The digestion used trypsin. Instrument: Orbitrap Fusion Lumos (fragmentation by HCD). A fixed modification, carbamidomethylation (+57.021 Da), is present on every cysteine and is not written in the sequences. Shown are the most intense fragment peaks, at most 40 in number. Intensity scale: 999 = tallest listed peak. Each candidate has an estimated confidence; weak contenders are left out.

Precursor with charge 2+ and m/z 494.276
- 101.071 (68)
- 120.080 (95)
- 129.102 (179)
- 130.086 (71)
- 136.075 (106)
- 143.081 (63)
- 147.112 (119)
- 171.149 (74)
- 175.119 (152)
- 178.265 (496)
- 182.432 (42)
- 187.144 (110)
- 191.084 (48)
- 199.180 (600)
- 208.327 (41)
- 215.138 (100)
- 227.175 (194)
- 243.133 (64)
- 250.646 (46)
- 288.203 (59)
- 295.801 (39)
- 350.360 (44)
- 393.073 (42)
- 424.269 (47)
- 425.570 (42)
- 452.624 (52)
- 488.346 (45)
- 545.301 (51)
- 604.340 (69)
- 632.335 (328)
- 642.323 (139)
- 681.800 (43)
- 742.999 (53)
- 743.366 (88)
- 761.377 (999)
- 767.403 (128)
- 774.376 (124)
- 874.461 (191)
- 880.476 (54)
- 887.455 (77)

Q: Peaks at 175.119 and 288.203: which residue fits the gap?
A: The spacing of 113.084 matches leucine or isoleucine (L/I), whose residue mass is 113.084.

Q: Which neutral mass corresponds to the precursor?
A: In daltons, 986.537, from (m/z − 1.00728) × 2.

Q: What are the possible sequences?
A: LLESEQLR
ID confidence: 99%

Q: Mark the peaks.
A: 175.119: y1+, 288.203: y2+, 545.301: y4+, 632.335: y5+, 761.377: y6+, 874.461: y7+, 227.175: b2+, 743.366: y6-H2O+, 199.180: a2+, 215.138: int. LE-CO, 243.133: int. LE, 101.071: Q immonium

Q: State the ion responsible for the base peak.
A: What appears at m/z 761.377 is y6+, namely the last 6 residues (ESEQLR), charge 1+.

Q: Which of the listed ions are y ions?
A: y1, y2, y4, y5, y6 and y7.

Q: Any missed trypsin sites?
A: Missed cleavages: none.

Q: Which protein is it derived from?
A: MAP kinase-activating death domain protein (MADD, A0A2I3M899, Papio anubis), residues 949 to 956.